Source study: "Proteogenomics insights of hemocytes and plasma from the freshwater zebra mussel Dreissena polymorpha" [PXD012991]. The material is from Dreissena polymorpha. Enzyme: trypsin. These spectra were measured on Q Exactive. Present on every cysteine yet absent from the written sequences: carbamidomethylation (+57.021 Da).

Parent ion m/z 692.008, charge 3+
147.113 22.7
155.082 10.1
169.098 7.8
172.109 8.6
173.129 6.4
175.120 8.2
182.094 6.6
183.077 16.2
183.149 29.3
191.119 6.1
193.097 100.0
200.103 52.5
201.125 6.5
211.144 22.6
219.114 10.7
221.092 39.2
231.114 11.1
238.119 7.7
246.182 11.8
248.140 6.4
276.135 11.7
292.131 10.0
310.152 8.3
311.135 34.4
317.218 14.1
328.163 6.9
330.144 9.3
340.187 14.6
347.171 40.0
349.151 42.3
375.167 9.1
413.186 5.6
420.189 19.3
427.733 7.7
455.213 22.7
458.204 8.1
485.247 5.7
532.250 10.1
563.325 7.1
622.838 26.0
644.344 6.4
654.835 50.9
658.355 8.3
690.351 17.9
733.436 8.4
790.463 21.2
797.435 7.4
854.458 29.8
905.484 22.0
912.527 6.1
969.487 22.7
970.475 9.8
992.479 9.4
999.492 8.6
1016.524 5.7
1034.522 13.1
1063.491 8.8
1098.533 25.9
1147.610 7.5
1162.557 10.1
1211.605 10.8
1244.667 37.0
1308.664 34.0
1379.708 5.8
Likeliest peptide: GYQAQFAPLEDGPHM[Oxidation]VAVK, near certain, 99%
Chemical formula: C93H140N24O28S
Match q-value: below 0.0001
Source protein: Uncharacterized protein (DPMN_118122, A0A9D4JN80)
Position in protein: 2349-2367
Organism: Dreissena polymorpha
Observed mass: 2073.002 Da
Stretches of unproven order: G1-Y2, Q5-F6, P13-H14, M15-V16
Assigned peaks:
- a(2), 193.097
- int(QA), 200.103
- y(12)²⁺, 654.835
- b(3), 349.151
- int(AQF), 347.171
- b(2), 221.092
- y(12)-CH4SO, 1244.667
- y(12), 1308.664
- y(8), 854.458
- int(PL-CO), 183.149
- y(12)-CH4SO²⁺, 622.838
- y(10), 1098.533
- y(9), 969.487
- y(1), 147.113
- int(PLED), 455.213
- int(PL), 211.144
- y(9)-CH4SO, 905.484
- y(8)-CH4SO, 790.463
- b(4), 420.189
- y(13)²⁺, 690.351
- int(PLE), 340.187
- y(3), 317.218
- y(10)-CH4SO, 1034.522
- y(2), 246.182
- int(QF), 276.135
- y(11), 1211.605
- int(FA), 219.114
- int(GP), 155.082
- int(YQ), 292.131
- int(QA-CO), 172.109
- y(7)-CH4SO, 733.436
- y(13)-CH4SO²⁺, 658.355
- int(AP), 169.098
- y(8)²⁺, 427.733
- y(11)-CH4SO, 1147.610
- y(7), 797.435
- y(5), 563.325
- int(QAQ), 328.163
- int(QF-CO), 248.140
- int(FA-CO), 191.119
- y(13), 1379.708
- y(9)²⁺, 485.247